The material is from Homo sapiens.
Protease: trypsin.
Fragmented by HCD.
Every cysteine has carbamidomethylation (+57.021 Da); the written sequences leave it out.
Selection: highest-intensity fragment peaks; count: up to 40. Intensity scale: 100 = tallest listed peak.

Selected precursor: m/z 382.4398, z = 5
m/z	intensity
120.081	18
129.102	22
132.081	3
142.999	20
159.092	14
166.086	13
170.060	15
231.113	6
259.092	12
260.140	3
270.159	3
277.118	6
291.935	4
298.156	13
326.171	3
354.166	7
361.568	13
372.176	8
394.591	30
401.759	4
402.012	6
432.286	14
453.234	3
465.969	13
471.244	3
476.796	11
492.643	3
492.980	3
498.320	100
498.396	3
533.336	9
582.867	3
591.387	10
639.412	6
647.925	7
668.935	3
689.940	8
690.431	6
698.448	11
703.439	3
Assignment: TWKPTLVILRINRAAR - 0.90
Modified residues: none | Calculated mass: 1907.1581 Da | Explained intensity: 57% | Cleavages seen: 5 of 15 | Protein match: Actin-related protein 2/3 complex subunit 1B (ARPC1B, O15143) | Precursor neutral mass: 1907.163 Da | Stretches of unproven order: T1-K3, I8-R16
Peak labels:
* 498.320 = y13+++
* 394.591 = y10+++
* 432.286 = y11+++
* 159.092 = imm W
* 361.568 = y9+++
* 465.969 = y12+++
* 476.796 = y8-NH3++
* 698.448 = y12++
* 591.387 = y10++
* 533.336 = y9-NH3++
* 689.940 = y12-NH3++
* 647.925 = y11++
* 639.412 = y11-NH3++
* 582.867 = y10-NH3++
* 260.140 = a2